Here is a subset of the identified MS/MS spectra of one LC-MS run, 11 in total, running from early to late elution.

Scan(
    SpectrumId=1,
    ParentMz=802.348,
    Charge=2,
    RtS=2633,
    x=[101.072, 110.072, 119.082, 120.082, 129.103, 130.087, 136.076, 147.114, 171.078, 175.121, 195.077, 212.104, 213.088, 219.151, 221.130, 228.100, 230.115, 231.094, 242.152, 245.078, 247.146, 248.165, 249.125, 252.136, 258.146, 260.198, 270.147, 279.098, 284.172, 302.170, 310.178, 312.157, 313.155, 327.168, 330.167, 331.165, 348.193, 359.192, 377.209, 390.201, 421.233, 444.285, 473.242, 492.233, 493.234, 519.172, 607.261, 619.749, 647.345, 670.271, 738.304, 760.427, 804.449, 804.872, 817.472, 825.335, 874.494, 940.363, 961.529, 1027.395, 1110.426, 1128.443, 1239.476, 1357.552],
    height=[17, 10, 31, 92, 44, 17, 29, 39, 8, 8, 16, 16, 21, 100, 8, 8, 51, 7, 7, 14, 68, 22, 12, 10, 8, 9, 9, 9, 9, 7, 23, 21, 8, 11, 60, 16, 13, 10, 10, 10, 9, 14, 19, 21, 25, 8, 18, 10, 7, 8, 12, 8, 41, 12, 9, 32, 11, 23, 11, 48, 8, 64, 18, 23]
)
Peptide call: VFTQTSDSMDDETK
Probability: 99%
Runners-up: none found
Chemical formula: C65H102N16O29S; Calculated mass: 1602.6719 Da; Organism: Candida albicans
Fragment matches: 219.151 (a2), 120.082 (immonium F), 247.146 (b2), 1128.443 (y10), 230.115 (int(TQ)), 1027.395 (y9), 129.103 (y1-H2O), 147.114 (y1), 825.335 (y7), 1357.552 (y12), 940.363 (y8), 248.165 (y2), 492.233 (y4), 607.261 (y5), 1239.476 (y11-NH3), 101.072 (immonium Q), 130.087 (y1-NH3), 212.104 (int(TQ-H2O)), 331.165 (int(TQT)), 245.078 (int(DE)), 348.193 (b3), 738.304 (y6), 249.125 (int(FT)), 377.209 (y3), 359.192 (y3-H2O), 619.749 (y11-H2O++), 313.155 (int(TQT-H2O)), 1110.426 (y10-H2O), 221.130 (int(FT-CO)), 670.271 (y12-H2O++)

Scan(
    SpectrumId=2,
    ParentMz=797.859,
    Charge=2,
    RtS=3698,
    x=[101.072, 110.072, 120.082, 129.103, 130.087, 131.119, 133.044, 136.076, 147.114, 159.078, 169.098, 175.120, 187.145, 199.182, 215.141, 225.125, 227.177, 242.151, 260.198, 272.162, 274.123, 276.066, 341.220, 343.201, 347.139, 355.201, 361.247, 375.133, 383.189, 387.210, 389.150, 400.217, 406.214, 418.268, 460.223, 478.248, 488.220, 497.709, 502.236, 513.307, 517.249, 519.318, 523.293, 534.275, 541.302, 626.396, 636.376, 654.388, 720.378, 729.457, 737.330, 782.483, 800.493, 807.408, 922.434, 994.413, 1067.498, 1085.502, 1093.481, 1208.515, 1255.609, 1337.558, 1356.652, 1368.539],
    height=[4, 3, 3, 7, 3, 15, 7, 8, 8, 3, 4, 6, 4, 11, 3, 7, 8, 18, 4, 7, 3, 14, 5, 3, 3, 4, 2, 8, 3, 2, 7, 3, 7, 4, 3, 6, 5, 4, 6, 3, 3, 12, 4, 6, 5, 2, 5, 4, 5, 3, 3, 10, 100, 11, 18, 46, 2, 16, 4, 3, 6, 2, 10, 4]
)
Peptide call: ILC[Carbamidomethyl]DVPC[Carbamidomethyl]SGDATMR
Probability: 99%
Runners-up: none found
Chemical formula: C63H107N19O23S3; Calculated mass: 1593.6949 Da; Organism: Candida albicans
Fragment matches: 994.413 (y9), 199.182 (a2), 227.177 (b2), 375.133 (int(C[Carbamidomethyl]DV)), 389.150 (int(LC[Carbamidomethyl]D)), 133.044 (immonium C(cam)), 175.120 (y1), 502.236 (b4), 478.248 (y4), 488.220 (int(LC[Carbamidomethyl]DV)), 497.709 (y9++), 1093.481 (y10), 1368.539 (y12), 1208.515 (y11), 737.330 (y7), 387.210 (b3)

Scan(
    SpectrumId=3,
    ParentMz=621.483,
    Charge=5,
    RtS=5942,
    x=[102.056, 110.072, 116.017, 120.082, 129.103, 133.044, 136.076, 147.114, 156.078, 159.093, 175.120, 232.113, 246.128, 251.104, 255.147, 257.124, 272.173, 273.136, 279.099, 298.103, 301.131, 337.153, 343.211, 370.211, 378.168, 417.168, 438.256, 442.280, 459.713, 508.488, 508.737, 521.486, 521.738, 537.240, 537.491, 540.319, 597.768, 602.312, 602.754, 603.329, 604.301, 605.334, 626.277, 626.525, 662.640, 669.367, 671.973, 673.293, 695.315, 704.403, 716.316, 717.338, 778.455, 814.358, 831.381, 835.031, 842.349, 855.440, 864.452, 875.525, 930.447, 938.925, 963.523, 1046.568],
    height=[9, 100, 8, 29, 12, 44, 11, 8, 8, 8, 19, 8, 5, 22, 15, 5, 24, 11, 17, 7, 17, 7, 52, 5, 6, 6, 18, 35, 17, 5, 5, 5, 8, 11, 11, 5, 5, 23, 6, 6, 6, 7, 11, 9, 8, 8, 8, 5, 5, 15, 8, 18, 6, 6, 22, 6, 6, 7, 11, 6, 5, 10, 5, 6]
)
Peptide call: HYKEDC[Carbamidomethyl]IEEFFHLQHC[Carbamidomethyl]VNDC[Carbamidomethyl]VAPR
Probability: 99%
Runners-up: none found
Chemical formula: C134H195N39O41S3; Calculated mass: 3102.3535 Da; Organism: Candida albicans
Fragment matches: 110.072 (immonium H), 343.211 (y3), 133.044 (immonium C(cam)), 442.280 (y4), 120.082 (immonium F), 272.173 (y2), 602.312 (y5), 831.381 (y7), 175.120 (y1), 717.338 (y6), 301.131 (b2), 255.147 (y2-NH3), 273.136 (a2), 136.076 (immonium Y), 938.925 (b14++), 102.056 (immonium E), 671.973 (b15+++), 337.153 (b5++), 814.358 (y7-NH3), 602.754 (b9++), 417.168 (b6++), 930.447 (y8), 673.293 (b5)

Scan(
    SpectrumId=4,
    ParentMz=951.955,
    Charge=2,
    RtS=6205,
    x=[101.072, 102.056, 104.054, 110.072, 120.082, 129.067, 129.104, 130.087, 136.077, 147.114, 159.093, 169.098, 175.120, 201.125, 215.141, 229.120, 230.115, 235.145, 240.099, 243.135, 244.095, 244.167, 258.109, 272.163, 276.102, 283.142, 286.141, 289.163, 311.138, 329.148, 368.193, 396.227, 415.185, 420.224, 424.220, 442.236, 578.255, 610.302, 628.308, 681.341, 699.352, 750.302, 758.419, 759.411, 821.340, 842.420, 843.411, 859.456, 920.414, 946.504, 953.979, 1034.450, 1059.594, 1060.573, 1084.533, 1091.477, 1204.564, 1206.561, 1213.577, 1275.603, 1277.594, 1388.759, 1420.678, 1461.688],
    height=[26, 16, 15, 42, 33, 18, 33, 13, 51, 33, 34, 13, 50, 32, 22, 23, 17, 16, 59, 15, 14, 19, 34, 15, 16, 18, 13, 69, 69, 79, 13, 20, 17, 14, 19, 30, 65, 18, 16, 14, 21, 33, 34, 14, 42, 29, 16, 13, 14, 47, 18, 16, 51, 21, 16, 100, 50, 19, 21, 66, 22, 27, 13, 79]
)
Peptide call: EQAIWALGNVAGDSSDNR
Probability: 99%
Runners-up: none found
Chemical formula: C79H123N25O30; Calculated mass: 1901.8868 Da; Organism: Candida albicans
Fragment matches: 1091.477 (y11), 329.148 (b3), 1461.688 (y14), 289.163 (y2), 311.138 (b3-H2O), 1275.603 (y13), 578.255 (y5), 240.099 (b2-H2O), 1204.564 (y12), 175.120 (y1), 821.340 (y8), 159.093 (immonium W), 258.109 (b2), 750.302 (y7), 442.236 (b4), 101.072 (immonium Q), 699.352 (b6), 424.220 (b4-H2O), 610.302 (b5-H2O), 129.067 (int(AG)), 230.115 (a2), 1034.450 (y10), 102.056 (a1), 628.308 (b5), 244.095 (int(AGD)), 681.341 (b6-H2O), 920.414 (y9)

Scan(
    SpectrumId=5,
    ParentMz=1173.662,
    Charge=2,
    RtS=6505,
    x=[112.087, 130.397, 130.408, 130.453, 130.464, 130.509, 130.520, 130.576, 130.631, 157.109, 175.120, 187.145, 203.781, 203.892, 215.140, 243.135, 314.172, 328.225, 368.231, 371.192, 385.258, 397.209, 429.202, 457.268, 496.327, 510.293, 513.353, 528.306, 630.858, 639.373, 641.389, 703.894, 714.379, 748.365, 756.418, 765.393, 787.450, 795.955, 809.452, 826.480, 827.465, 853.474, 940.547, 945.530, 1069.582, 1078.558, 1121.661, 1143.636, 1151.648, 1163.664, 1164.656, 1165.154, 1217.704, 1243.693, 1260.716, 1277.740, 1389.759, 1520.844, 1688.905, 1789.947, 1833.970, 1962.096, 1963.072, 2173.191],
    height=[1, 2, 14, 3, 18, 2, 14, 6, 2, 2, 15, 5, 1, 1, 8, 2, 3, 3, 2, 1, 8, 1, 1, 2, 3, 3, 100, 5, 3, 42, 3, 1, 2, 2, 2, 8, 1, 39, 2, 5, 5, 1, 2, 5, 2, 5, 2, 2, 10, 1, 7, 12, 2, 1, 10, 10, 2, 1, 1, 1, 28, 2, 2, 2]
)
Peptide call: TLLEAIDAIEPPTRPTDKPLR
Probability: 99%
Runners-up: none found
Chemical formula: C104H176N28O33; Calculated mass: 2345.2955 Da; Organism: Candida albicans
Fragment matches: 513.353 (y4), 639.373 (y11++), 795.955 (y14++), 1833.970 (b17), 175.120 (y1), 1165.154 (prec-NH3++), 1277.740 (y11), 1260.716 (y11-NH3), 385.258 (y3), 215.140 (b2), 1164.656 (prec-H2O++), 187.145 (a2), 945.530 (y17++), 826.480 (y7), 528.306 (b5), 630.858 (y11-NH3++), 328.225 (b3), 496.327 (y4-NH3), 641.389 (b6), 510.293 (b5-H2O), 314.172 (int(LEA)), 243.135 (int(LE)), 1069.582 (b10), 1389.759 (y12-NH3), 756.418 (b7), 457.268 (b4), 809.452 (b15++), 368.231 (y3-NH3), 940.547 (b9), 157.109 (y1-H2O), 787.450 (y14-NH3++), 703.894 (y12++), 1520.844 (b14), 853.474 (y15++), 1688.905 (y15-NH3), 371.192 (int(AIDA)), 1163.664 (y10-NH3), 112.087 (immonium R-NH3), 429.202 (int(EAID))

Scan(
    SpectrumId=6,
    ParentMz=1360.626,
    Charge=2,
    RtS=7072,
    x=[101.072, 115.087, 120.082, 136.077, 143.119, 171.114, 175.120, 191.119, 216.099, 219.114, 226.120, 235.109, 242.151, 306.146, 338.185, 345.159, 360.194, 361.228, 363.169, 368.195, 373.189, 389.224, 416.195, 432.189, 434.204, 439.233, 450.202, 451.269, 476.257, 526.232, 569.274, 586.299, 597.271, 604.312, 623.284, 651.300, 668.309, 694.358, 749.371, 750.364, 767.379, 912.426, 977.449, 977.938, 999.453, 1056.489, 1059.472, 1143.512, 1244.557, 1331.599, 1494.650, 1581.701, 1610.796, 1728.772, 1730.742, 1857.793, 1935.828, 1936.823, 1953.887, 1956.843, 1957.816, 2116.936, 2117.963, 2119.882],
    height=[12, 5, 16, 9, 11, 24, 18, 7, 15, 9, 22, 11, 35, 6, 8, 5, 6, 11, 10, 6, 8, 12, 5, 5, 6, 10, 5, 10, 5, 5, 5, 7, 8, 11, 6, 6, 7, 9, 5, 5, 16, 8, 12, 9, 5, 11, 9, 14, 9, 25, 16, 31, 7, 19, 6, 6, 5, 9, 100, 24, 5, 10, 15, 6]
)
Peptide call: AVAFSQYPQFSYSTSGSSMNELYR
Probability: 99%
Runners-up: none found
Chemical formula: C121H174N30O40S; Calculated mass: 2719.2224 Da; Organism: Candida albicans
Fragment matches: 1953.887 (y17), 242.151 (b3), 1581.701 (y14), 1331.599 (y12), 171.114 (b2), 226.120 (int(PQ)), 1728.772 (y15), 175.120 (y1), 120.082 (immonium F), 1494.650 (y13), 767.379 (b7), 216.099 (int(SQ)), 1143.512 (y10), 389.224 (b4), 101.072 (immonium Q), 977.449 (y17++), 1056.489 (y9), 361.228 (a4), 604.312 (b6), 235.109 (int(FS)), 143.119 (a2), 363.169 (int(FSQ)), 2116.936 (y18), 451.269 (y3), 1244.557 (y11), 136.077 (immonium Y), 1936.823 (y17-NH3), 219.114 (int(AF)), 694.358 (y5), 373.189 (int(PQF)), 338.185 (y2), 912.426 (y7), 191.119 (int(AF-CO)), 586.299 (b6-H2O), 306.146 (int(AFS)), 623.284 (int(PQFSY)), 434.204 (int(AFSQ)), 345.159 (int(FSQ-H2O)), 749.371 (b7-H2O), 999.453 (y8), 750.364 (b7-NH3), 476.257 (b5), 526.232 (int(FSQY))

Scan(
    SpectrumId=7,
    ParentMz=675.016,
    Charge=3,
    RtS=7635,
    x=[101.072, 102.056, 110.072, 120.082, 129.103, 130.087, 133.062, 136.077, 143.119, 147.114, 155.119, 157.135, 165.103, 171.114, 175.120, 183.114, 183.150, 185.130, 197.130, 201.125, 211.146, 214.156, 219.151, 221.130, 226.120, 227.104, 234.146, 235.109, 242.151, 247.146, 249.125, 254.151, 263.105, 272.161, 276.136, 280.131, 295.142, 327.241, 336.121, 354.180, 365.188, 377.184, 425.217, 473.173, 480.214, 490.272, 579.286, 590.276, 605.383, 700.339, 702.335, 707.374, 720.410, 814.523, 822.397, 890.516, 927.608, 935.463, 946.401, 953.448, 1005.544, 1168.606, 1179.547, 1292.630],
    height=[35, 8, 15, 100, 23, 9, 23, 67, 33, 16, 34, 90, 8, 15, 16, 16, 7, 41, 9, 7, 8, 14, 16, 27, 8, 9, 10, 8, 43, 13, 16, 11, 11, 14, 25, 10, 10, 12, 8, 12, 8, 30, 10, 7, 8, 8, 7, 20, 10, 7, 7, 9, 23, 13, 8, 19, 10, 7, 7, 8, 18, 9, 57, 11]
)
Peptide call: ALGITFQLPEMDKVDMSK
Probability: 99%
Runners-up: none found
Chemical formula: C89H147N21O28S2; Calculated mass: 2022.0166 Da; Organism: Candida albicans
Fragment matches: 120.082 (immonium F), 157.135 (a2), 1179.547 (y10), 242.151 (b3), 185.130 (b2), 101.072 (immonium Q), 377.184 (int(TFQ)), 129.103 (y1-H2O), 590.276 (y10++), 147.114 (y1), 272.161 (int(GIT)), 214.156 (a3), 254.151 (int(GIT-H2O)), 1292.630 (y11), 234.146 (y2), 707.374 (y6), 130.087 (y1-NH3), 102.056 (immonium E), 490.272 (int(ITFQ)), 365.188 (y3), 480.214 (y4), 953.448 (y8), 702.335 (y12-NH3++), 579.286 (y5), 700.339 (int(PEMDKV)), 473.173 (int(PEMD))

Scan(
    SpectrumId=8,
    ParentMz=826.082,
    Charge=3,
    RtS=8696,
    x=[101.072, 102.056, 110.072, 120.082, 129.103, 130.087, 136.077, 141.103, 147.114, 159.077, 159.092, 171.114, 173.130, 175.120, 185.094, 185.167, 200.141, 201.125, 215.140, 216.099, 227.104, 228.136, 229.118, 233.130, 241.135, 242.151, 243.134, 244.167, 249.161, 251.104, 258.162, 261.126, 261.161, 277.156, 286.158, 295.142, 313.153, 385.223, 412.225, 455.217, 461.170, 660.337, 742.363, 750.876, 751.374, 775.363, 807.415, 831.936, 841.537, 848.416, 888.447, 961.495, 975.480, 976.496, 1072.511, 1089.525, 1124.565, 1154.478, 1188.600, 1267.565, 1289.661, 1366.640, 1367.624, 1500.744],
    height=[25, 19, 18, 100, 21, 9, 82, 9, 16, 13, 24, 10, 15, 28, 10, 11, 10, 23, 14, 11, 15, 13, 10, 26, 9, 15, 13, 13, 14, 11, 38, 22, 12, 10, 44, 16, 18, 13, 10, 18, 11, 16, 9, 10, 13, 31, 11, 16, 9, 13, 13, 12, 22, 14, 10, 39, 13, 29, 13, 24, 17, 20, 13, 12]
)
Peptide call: ESFDLTGLLPSQVNSLDEQVER
Probability: 90%
Runners-up: none found
Chemical formula: C106H170N28O40; Calculated mass: 2475.2129 Da; Organism: Candida albicans
Fragment matches: 120.082 (immonium F), 1089.525 (y9), 775.363 (y6), 175.120 (y1), 101.072 (immonium Q), 975.480 (y8), 102.056 (a1), 313.153 (int(PSQ)), 295.142 (int(PSQ-H2O)), 660.337 (y5), 976.496 (b9), 751.374 (y13++ iso1), 385.223 (y3-H2O), 1188.600 (y10), 888.447 (y7), 1500.744 (y13), 807.415 (y14++), 461.170 (b4-H2O), 750.876 (y13++), 412.225 (int(PSQV)), 742.363 (y13-NH3++)

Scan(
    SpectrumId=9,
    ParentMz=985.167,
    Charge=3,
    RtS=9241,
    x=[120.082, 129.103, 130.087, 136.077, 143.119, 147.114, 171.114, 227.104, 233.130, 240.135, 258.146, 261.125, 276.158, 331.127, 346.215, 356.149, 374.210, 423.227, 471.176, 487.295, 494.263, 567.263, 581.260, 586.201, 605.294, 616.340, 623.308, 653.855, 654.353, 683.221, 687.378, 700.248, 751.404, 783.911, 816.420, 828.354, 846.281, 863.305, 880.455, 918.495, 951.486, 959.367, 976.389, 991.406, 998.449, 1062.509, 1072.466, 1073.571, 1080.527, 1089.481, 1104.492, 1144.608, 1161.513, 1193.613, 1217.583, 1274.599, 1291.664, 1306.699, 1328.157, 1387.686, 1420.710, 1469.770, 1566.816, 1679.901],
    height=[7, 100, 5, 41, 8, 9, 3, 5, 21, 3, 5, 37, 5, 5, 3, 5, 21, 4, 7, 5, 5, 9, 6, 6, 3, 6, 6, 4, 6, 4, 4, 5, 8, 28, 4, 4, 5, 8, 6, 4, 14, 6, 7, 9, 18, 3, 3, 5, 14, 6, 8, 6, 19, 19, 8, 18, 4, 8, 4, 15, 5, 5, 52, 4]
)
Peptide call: AVKPEEDDNYLIPYILEAEKEAFEK
Probability: 99%
Runners-up: none found
Chemical formula: C135H205N29O45; Calculated mass: 2952.4644 Da; Organism: Candida albicans
Fragment matches: 129.103 (y1-H2O), 1566.816 (y13), 136.077 (immonium Y), 261.125 (int(PY)), 783.911 (y13++), 233.130 (int(PY-CO)), 374.210 (int(IPY)), 1193.613 (y10), 1161.513 (b10), 998.449 (b9), 1274.599 (b11), 1387.686 (b12), 1080.527 (y9), 951.486 (y8), 147.114 (y1), 751.404 (y6), 143.119 (a2), 1306.699 (y11), 471.176 (int(PEED)), 120.082 (immonium F), 581.260 (b10++), 586.201 (int(PEEDD)), 880.455 (y7), 654.353 (b6), 623.308 (y5), 616.340 (int(PYILE)), 258.146 (y2-H2O), 494.263 (y4), 227.104 (int(PE)), 487.295 (int(YLIP)), 700.248 (int(PEEDDN)), 356.149 (int(PEE)), 130.087 (y1-NH3), 1469.770 (y12), 276.158 (y2), 423.227 (y3), 653.855 (y11++), 687.378 (int(PYILEA)), 1679.901 (y14), 1328.157 (y22++), 605.294 (y5-H2O), 1062.509 (y9-H2O), 171.114 (b2)

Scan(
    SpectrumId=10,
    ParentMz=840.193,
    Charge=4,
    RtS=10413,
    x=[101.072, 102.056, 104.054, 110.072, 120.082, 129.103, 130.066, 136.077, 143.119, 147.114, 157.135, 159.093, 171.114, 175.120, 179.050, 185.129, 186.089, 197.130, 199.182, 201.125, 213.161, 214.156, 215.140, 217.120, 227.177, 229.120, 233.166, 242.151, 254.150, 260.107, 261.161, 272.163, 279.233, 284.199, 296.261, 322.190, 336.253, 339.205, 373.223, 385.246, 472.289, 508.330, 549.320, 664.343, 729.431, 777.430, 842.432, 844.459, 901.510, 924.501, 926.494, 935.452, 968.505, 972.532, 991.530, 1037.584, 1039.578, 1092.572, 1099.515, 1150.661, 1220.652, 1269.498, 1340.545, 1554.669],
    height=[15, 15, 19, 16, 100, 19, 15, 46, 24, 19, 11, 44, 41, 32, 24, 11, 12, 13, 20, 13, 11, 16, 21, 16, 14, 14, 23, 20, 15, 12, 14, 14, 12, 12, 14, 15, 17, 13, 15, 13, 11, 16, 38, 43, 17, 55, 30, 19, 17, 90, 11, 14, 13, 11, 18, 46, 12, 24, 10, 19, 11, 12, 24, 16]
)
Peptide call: VALTGLTIAEYFRDEEGQDVLLFIDNIFR
Probability: 90%
Runners-up: none found
Chemical formula: C154H237N37O47; Calculated mass: 3356.7293 Da; Organism: Candida albicans
Fragment matches: 120.082 (immonium F), 924.501 (y7), 777.430 (y6), 136.077 (immonium Y), 1037.584 (y8), 664.343 (y5), 171.114 (b2), 549.320 (y4), 175.120 (y1), 143.119 (a2), 233.166 (int(LF-CO)), 215.140 (int(LT)), 199.182 (int(LL-CO)), 1150.661 (y9), 322.190 (y2), 254.150 (int(LTG-H2O)), 101.072 (immonium Q), 102.056 (immonium E), 261.161 (int(LF)), 272.163 (int(LTG)), 229.120 (int(ID)), 227.177 (int(LL)), 197.130 (int(LT-H2O)), 201.125 (int(ID-CO)), 385.246 (b4), 284.199 (b3), 186.089 (int(GQ)), 185.129 (int(AL)), 157.135 (int(AL-CO)), 213.161 (int(VL))

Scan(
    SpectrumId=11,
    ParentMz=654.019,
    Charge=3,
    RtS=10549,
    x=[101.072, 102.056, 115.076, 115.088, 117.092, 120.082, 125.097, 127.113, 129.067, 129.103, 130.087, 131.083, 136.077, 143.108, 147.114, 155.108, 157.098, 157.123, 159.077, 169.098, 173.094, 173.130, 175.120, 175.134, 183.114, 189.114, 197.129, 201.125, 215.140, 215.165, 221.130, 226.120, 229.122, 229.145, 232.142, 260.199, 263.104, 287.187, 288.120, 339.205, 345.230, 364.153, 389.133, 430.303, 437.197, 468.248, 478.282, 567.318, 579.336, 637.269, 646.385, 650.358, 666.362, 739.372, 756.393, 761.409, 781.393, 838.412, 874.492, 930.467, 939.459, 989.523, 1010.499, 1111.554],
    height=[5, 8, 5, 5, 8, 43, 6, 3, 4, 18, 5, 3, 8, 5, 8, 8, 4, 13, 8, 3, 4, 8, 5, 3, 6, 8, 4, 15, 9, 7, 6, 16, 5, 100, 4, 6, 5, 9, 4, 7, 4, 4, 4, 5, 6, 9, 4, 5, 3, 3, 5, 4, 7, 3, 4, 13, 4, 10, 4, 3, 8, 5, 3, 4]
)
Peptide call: GVPQIEVTFDIDTDGIIK
Probability: 90%
Runners-up: none found
Chemical formula: C88H142N20O30; Calculated mass: 1959.0201 Da; Organism: Candida albicans
Fragment matches: 120.082 (immonium F), 129.103 (a2), 761.409 (y7), 468.248 (int(PQIE)), 102.056 (immonium E), 147.114 (y1), 339.205 (int(PQI)), 260.199 (y2), 646.385 (y6), 430.303 (y4), 567.318 (int(PQIEV)), 989.523 (y9), 101.072 (immonium Q), 130.087 (y1-NH3), 874.492 (y8), 364.153 (int(TFD)), 389.133 (int(DTDG)), 157.098 (b2)

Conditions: Sample species: Candida albicans. Experimental condition: material: isolated mitochondria; extract: FASP trypsin digest. Protease used: trypsin. Spectra were acquired by HCD fragmentation; the instrument was LTQ Orbitrap Elite.